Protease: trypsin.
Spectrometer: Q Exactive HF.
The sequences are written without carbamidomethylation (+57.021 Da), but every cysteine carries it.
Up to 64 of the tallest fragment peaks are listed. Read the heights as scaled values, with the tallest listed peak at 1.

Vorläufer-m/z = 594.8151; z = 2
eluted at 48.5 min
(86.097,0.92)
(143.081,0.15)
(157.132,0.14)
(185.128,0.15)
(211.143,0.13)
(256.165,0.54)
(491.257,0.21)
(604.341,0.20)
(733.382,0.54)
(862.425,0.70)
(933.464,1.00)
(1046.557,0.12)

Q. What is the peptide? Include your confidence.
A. AALAEELSTQR, 99%

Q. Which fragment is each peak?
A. {"y8": 933.464, "imm(L/I)": 86.097, "y7": 862.425, "y6": 733.382, "b3": 256.165, "y4": 491.257, "y5": 604.341, "int. AL": 185.128, "b2": 143.081, "int. AL-28": 157.132, "y9": 1046.557}

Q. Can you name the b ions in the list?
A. b2 and b3.

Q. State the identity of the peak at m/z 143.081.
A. The peak at m/z 143.081 is the ion b2, which here means the first 2 residues (AA), charge 1+.

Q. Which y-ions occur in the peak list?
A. y4, y5, y6, y7, y8 and y9.

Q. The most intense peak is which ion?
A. For m/z 933.464, the assignment is y8: the last 8 residues (AEELSTQR), charge 1+.